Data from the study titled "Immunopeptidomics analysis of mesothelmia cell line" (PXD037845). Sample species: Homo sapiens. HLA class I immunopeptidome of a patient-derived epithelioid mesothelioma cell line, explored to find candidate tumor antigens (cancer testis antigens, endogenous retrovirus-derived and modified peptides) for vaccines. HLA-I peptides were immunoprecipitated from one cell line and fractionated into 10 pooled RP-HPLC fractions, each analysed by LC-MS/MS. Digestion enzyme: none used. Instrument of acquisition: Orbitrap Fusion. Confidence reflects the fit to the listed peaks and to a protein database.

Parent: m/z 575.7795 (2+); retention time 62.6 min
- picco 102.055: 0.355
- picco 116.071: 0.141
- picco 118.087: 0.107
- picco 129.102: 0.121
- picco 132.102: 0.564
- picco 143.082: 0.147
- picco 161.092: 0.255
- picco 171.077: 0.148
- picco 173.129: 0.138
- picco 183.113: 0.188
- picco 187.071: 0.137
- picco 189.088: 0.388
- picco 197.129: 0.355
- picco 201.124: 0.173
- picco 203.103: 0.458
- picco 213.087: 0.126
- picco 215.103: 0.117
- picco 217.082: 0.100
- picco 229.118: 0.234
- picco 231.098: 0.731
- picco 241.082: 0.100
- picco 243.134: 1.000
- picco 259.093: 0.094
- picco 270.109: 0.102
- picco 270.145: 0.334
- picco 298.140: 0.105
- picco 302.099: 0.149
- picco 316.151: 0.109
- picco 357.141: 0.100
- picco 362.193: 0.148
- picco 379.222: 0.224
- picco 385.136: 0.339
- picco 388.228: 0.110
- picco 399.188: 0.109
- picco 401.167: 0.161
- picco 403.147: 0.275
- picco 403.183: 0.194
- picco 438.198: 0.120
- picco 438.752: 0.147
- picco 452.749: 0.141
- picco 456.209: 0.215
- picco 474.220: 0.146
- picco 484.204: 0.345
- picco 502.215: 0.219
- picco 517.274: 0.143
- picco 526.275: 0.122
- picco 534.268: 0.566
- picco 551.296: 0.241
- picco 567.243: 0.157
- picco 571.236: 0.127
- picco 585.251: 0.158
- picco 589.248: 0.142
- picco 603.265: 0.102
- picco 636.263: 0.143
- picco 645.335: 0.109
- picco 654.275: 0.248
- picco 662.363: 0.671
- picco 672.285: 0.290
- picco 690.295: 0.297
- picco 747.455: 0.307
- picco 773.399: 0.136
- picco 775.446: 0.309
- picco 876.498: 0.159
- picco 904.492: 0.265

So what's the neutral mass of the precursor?
1149.544 Da, obtained as 2 × (m/z − 1.00728).

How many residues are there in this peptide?
The peptide is 11 residues long.

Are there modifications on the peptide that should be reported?
Modifications to report: none.

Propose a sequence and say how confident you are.
STVDADTVTEL (very strong)

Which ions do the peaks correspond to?
imm. E at 102.055; y1 at 132.102; a2 at 161.092; b2-H2O at 171.077; b2 at 189.088; y2-H2O at 243.134; b3-H2O at 270.145; internal TVD-H2O at 298.140; internal DAD at 302.099; internal TVD at 316.151; y3 at 362.193; internal VDAD at 401.167; internal DADT at 403.147; b4 at 403.183; b5-H2O at 456.209; b5 at 474.220; b6-H2O at 571.236; b6 at 589.248; b7-H2O at 672.285; b7 at 690.295
Another precursor seems to contribute: RTFEKIEEV/2 at m/z 575.81, with y1 at 118.087; b4 at 534.268; b5 at 662.363; b6 at 775.446; b7 at 904.492